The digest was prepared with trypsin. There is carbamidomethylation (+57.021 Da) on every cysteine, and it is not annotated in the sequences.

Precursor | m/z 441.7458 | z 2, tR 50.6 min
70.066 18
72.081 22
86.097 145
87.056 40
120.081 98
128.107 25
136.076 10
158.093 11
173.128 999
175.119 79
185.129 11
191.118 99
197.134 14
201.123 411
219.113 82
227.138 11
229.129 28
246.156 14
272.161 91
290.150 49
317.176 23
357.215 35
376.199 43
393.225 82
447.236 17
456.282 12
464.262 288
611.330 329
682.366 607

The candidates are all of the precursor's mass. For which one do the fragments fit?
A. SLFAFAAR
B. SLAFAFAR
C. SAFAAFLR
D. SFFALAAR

Answer: B
Count the b and y ions that match: 5 for A, 8 for B, 1 for C and 2 for D.

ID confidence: almost certain
Assignments: 86.097: imm L/I, 120.081: imm F, 158.093: y1-NH3+, 173.128: a2+, 175.119: y1+, 185.129: int(LA), 191.118: int(AF-CO), 201.123: b2+, 219.113: int(AF), 229.129: y2-NH3+, 246.156: y2+, 272.161: b3+, 290.150: int(AFA), 376.199: y3-NH3+, 393.225: y3+, 447.236: y4-NH3+, 464.262: y4+, 611.330: y5+, 682.366: y6+